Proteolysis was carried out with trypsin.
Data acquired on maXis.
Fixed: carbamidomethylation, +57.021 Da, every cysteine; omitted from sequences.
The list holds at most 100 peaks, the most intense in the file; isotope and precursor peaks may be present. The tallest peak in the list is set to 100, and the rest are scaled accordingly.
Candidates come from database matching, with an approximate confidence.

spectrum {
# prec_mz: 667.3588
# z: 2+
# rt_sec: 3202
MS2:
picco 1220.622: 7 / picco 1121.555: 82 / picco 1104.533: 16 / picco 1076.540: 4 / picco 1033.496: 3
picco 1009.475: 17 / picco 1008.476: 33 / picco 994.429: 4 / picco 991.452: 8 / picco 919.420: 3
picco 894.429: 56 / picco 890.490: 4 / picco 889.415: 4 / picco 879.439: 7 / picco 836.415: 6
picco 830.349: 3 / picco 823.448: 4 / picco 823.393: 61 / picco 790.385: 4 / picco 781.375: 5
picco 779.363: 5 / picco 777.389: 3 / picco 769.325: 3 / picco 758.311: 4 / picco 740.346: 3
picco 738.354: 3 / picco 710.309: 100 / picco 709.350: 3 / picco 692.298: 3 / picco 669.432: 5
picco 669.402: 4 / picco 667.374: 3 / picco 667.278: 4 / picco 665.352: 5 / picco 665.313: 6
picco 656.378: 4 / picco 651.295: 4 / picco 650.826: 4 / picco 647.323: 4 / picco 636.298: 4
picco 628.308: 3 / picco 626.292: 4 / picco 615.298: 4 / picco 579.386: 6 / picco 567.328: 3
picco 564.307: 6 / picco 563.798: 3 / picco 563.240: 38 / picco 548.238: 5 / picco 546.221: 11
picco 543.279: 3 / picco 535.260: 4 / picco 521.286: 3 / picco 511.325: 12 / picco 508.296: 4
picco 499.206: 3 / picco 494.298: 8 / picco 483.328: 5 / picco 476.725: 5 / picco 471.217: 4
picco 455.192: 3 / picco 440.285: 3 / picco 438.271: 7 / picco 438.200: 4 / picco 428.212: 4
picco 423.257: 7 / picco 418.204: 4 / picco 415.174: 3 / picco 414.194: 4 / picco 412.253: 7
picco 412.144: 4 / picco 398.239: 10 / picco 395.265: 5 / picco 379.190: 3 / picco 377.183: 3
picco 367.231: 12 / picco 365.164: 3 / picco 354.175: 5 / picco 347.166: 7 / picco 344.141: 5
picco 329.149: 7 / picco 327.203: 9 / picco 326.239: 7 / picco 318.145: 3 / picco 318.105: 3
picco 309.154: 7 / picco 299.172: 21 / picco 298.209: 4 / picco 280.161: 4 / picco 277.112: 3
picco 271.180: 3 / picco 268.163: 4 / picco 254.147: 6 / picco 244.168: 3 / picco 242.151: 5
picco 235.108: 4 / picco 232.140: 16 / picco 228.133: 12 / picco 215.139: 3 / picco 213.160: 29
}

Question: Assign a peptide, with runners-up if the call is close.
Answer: IVLNALFSEDGR, 99%

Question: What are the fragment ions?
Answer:
  232.140 y2
  347.166 y3
  563.240 y5
  710.309 y6
  823.393 y7
  894.429 y8
  1008.476 y9
  1121.555 y10
  1220.622 y11
  213.160 b2
  326.239 b3
  440.285 b4
  511.325 b5
  692.298 y6-H2O
  991.452 y9-NH3
  1104.533 y10-NH3
  423.257 b4-NH3
  494.298 b5-NH3
  483.328 a5
  228.133 internal LN
  235.108 internal FS
  299.172 internal LNA
  327.203 internal VLN
  398.239 internal VLNA
  412.253 internal LNAL
  1009.475 y9 iso1

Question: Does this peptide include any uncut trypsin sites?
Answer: None were missed.

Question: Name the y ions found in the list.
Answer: y2, y3, y5, y6, y7, y8, y9, y10 and y11.